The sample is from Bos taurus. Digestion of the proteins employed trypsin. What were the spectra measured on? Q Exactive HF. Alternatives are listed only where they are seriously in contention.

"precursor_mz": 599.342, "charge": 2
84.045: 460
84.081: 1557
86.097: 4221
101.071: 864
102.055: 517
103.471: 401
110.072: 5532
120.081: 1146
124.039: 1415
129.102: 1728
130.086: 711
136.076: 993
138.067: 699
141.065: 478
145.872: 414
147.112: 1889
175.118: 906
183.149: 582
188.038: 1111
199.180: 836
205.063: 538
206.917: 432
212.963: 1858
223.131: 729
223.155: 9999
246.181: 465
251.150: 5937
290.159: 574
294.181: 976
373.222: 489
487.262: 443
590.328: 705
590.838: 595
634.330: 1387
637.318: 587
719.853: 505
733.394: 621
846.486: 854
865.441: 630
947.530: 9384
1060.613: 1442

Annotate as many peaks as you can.
175.12	y1 +R
373.22	y3 +PT
487.26	y4 +N
634.33	y5 +F
733.39	y6 +V
846.49	y7 +L
947.53	y8 +T
1060.61	y9 +I
251.15	b2 +HI
223.16	a2
590.33	precursor-H2O(2+)
86.10	immonium L/I
110.07	immonium H
120.08	immonium F

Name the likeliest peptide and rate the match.
HITLVFNPTR, probability 99%

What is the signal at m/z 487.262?
Assignment for m/z 487.262: y4, i.e. the last 4 residues (NPTR), charge 1+.

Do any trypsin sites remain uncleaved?
No, none.

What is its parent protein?
Uncharacterized protein (LOC515570, F1MF76), residues 1140 to 1149.

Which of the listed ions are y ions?
y1, y3, y4, y5, y6, y7, y8 and y9.